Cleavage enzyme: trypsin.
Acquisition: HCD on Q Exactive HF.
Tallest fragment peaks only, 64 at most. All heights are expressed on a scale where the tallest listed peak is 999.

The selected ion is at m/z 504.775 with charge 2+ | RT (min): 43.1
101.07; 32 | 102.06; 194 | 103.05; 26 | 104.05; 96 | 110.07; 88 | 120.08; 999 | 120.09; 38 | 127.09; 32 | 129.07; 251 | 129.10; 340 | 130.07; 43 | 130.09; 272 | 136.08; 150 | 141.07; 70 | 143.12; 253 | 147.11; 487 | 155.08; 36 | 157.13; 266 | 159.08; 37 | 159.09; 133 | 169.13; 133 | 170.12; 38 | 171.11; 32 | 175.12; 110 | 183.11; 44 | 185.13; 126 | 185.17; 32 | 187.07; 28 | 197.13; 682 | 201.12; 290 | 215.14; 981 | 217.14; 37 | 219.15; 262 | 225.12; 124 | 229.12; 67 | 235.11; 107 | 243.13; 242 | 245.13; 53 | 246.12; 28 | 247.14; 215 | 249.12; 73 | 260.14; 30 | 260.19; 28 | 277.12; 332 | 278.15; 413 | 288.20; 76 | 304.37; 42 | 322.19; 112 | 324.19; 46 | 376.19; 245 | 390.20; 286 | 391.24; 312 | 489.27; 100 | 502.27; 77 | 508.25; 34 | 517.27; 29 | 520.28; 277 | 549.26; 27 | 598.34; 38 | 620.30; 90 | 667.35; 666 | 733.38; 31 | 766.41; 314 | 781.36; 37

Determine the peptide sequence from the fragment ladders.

With m/z 504.775 and charge 2+, the precursor has a neutral mass of 1007.535 Da.

y series, reading in from the C-terminus, initial value water plus a proton (19.018):
y1 147.11: +128.09 = K
y2 278.15: +131.04 = M
y3 391.24: +113.09 = L/I
y4 520.28: +129.04 = E
y5 667.35: +147.07 = F
y6 766.41: +99.06 = V
Last y ion to whole peptide (MH+): 242.13 = a gap that may be E + L/I, or K + N (this step gives no order)

b ions: N-terminus first, starting mass one proton (1.007):
b2 243.13: +242.12 = a gap that may be E + L/I, or K + N (this step gives no order)
b4 489.27: +246.14 = a gap that may be F + V (this step gives no order)

Putting the steps together: {242.12}VFELMK. This is not a full sequence. Mass does not tell L from I, so L stands for either.

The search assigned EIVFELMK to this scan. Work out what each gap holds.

EI weighs 242.127, for the gap of 242.12.
Its calculated mass is 1007.536 Da, and the precursor gives 1007.535.

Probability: 0.99
Marked peaks: y1 = 147.11; y2 = 278.15; y3 = 391.24; y4 = 520.28; y5 = 667.35; y6 = 766.41; b2 = 243.13; b4 = 489.27; y1-H2O = 129.10; y1-NH3 = 130.09; y2-H2O = 260.14; y4-H2O = 502.27; b2-H2O = 225.12; b3-H2O = 324.19; a1 = 102.06; a2 = 215.14; internal-LM-CO = 217.14; internal-VF-CO = 219.15; internal-LM = 245.13; internal-VF = 247.14; internal-FE-CO = 249.12; internal-FE = 277.12; internal-VFE = 376.19; internal-FEL = 390.20; imm(M) = 104.05; imm(F) = 120.08